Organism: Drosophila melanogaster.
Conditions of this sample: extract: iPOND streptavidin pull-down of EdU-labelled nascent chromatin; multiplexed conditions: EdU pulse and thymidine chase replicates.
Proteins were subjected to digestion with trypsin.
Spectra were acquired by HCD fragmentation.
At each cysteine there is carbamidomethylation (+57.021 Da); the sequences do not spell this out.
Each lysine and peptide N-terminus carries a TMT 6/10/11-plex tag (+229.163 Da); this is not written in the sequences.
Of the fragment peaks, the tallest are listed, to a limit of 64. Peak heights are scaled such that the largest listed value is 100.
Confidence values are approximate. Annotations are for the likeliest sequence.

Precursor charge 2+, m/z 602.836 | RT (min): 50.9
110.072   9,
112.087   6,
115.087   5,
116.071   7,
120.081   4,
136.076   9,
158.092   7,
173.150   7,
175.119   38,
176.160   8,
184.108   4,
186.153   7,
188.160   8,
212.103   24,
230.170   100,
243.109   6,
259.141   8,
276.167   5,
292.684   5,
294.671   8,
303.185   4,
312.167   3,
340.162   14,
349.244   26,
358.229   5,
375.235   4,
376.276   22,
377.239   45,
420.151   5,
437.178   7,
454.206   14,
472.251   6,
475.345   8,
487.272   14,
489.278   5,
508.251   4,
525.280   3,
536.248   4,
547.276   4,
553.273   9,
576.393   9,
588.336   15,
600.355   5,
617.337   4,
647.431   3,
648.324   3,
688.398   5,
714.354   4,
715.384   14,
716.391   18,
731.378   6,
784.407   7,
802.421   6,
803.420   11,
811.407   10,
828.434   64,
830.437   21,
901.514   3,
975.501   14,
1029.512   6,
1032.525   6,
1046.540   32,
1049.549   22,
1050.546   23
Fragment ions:
y1	175.119
y2	276.167
y3	375.235
y4	489.278
y5	617.337
y6	731.378
y7	828.434
b1	377.239
b3	588.336
b4	716.391
b5	830.437
y1-NH3	158.092
y2-NH3	259.141
y4-NH3	472.251
y6-NH3	714.354
y7-NH3	811.407
a1	349.244
a4	688.398
internal PNQ	340.162
internal PNQN	454.206
internal PNQNV	553.273
immonium R-NH3	112.087
immonium F	120.081
intact tag	230.170
Matches:
1. FPNQNVTR (confidence 99%)
Modifications: only the fixed ones
Molecular formula: C50[13C]4H86N15[15N]O15
Monoisotopic mass: 1203.6563 Da
Share of listed intensity explained: 55%
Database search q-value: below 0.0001
Neutral mass: 1203.657 Da